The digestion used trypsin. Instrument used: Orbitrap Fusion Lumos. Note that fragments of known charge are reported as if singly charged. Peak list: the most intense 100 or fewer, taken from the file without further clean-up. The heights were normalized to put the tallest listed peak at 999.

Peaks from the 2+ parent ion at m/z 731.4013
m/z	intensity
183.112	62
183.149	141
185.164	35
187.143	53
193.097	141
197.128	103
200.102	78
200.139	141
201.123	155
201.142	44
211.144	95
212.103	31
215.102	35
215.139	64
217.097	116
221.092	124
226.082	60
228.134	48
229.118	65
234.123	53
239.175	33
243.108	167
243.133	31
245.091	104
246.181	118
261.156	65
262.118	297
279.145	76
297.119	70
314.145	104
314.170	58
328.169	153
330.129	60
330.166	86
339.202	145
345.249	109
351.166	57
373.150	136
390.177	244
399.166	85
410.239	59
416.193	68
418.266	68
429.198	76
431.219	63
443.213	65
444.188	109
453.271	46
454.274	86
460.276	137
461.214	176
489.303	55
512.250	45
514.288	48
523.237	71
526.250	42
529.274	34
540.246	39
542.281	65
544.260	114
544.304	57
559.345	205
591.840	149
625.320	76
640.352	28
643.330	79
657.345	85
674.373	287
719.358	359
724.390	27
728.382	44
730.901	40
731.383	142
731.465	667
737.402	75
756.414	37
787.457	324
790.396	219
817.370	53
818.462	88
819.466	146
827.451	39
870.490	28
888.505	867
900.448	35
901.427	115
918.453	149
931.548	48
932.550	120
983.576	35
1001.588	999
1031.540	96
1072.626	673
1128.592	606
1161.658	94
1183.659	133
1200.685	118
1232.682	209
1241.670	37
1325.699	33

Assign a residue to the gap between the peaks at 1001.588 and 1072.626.
Difference 71.038, in line with alanine (A) (residue mass 71.037).

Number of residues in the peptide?
It has 13 residues.

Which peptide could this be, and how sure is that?
FNQALTLDVDVVK
Confidence in the match: 0.99

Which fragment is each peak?
  246.181 y2
  345.249 y3
  460.276 y4
  559.345 y5
  674.373 y6
  787.457 y7
  888.505 y8
  1001.588 y9
  1072.626 y10
  1200.685 y11
  262.118 b2
  390.177 b3
  461.214 b4
  870.490 y8-H2O
  983.576 y9-H2O
  1183.659 y11-NH3
  591.840 y11-H2O++
  245.091 b2-NH3
  373.150 b3-NH3
  444.188 b4-NH3
  234.123 a2
  187.143 internal LT-CO
  197.128 internal LT-H2O
  200.102 internal QA
  201.123 internal LD-CO
  215.102 internal DV
  215.139 internal LT
  229.118 internal LD
  243.108 internal NQ
  314.145 internal NQA
  314.170 internal VDV
  330.129 internal DVD
  330.166 internal TLD
  429.198 internal DVDV
  443.213 internal LDVD

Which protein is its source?
Pentafunctional AROM polypeptide (ARO1, P08566), residues 1215 to 1227.

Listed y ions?
y2, y3, y4, y5, y6, y7, y8, y9, y10 and y11.

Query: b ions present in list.
b2, b3 and b4.

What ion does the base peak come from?
The annotation at m/z 1001.588 is y9, which stands for the last 9 residues (LTLDVDVVK), charge 1+.